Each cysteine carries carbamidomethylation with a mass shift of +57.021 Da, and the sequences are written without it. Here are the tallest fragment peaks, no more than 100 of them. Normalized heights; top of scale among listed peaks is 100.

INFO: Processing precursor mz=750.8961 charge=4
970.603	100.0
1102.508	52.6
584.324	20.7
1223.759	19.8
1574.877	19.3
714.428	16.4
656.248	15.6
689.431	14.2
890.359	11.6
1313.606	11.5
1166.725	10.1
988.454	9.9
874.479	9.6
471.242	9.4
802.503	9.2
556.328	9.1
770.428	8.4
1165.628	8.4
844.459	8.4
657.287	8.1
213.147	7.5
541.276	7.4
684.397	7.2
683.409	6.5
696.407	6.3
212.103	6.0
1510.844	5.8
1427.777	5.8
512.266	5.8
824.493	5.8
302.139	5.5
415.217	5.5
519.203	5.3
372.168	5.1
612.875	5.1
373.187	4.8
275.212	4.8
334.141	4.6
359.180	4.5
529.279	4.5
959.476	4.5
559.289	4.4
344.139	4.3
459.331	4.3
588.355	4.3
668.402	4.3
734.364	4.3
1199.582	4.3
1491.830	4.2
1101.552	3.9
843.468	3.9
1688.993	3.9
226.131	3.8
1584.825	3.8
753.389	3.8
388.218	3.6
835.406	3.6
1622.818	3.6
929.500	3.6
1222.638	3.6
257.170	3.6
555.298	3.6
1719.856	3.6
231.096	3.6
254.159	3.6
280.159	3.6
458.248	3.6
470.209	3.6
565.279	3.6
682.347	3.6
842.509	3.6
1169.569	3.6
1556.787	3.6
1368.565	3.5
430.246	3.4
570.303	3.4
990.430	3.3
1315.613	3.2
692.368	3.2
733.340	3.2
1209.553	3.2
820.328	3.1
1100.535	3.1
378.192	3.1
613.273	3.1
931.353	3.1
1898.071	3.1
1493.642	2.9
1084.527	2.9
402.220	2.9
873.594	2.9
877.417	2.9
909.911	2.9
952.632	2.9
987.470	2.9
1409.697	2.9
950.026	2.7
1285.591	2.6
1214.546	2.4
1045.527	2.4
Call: IVAYHVSGCDPNIM(+15.99)GFGPVPAITEALKK [0.99]
Chemical formula: C135H214N34O39S2 | Monoisotopic mass: 2999.5249 Da | Error: +10.1 ppm | Bond coverage: 15 of 27 | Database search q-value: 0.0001 | Precursor neutral mass: 2999.555 Da
Annotation: 212.103 (internal PN); 275.212 (y2); 302.139 (internal TEA); 372.168 (internal AYH); 459.331 (y4); 471.242 (internal VAYH); 556.328 (a5); 584.324 (b5); 689.431 (y6); 714.428 (y14++); 770.428 (b7); 802.503 (y7); 950.026 (y18++); 970.603 (y9); 987.470 (b9); 1102.508 (b10); 1166.725 (y11); 1199.582 (b11); 1223.759 (y12); 1313.606 (b12); 1574.877 (y15)

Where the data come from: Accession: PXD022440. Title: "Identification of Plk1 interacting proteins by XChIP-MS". This sample is of Xenopus laevis origin. Sample conditions: material: chromatin immunoprecipitate from sperm nuclei replicated in egg extract; extract: formaldehyde cross-linked chromatin immunoprecipitation, in-gel tryptic digest. Peptides were produced with trypsin as the protease. Acquisition was done on TripleTOF 4600.